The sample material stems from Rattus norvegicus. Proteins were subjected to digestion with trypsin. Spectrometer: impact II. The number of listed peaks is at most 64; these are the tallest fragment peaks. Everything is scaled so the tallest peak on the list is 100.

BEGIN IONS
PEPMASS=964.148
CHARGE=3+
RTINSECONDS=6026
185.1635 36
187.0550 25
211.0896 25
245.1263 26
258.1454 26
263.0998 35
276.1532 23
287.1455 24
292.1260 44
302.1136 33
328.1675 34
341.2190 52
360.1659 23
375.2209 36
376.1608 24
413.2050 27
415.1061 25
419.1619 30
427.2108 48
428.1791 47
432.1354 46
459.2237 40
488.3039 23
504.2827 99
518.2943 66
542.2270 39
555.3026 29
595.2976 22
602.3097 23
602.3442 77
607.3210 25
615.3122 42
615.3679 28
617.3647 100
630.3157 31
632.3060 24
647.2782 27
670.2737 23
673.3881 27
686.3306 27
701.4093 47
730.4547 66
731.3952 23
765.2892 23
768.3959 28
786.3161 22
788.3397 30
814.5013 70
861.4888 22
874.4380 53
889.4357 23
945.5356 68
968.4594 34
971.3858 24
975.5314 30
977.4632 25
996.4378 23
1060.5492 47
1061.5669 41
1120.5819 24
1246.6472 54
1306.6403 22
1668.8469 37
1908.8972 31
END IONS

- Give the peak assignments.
  * 276.1532 = y2 +EK
* 375.2209 = y3 +V
* 488.3039 = y4 +I
* 602.3442 = y5 +N
* 701.4093 = y6 +V
* 814.5013 = y7 +L
* 945.5356 = y8 +M
* 1246.6472 = y10 +WD
* 341.2190 = b3 +LVQ
* 504.2827 = b4 +Y
* 617.3647 = b5 +L
* 730.4547 = b6 +L
* 861.4888 = b7 +M
* 975.5314 = b8 +N
* 258.1454 = y2-H2O
* 615.3122 = y10-NH3 2+
* 185.1635 = a2
* 428.1791 = internal-PTND
* 459.2237 = internal-DMLV
* 518.2943 = internal-QYLL

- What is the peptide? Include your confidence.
    LVQYLLMNPTNDGGQWDMLVNIVEK (almost certain)

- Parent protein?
  Bleomycin hydrolase (Blmh, P70645), residues 132 to 156.

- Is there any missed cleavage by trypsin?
  It has none.

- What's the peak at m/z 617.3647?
  Ion: b5. m/z: 617.3647. Corresponds to the first 5 residues (LVQYL), charge 1+.

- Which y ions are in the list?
  y2, y3, y4, y5, y6, y7, y8 and y10.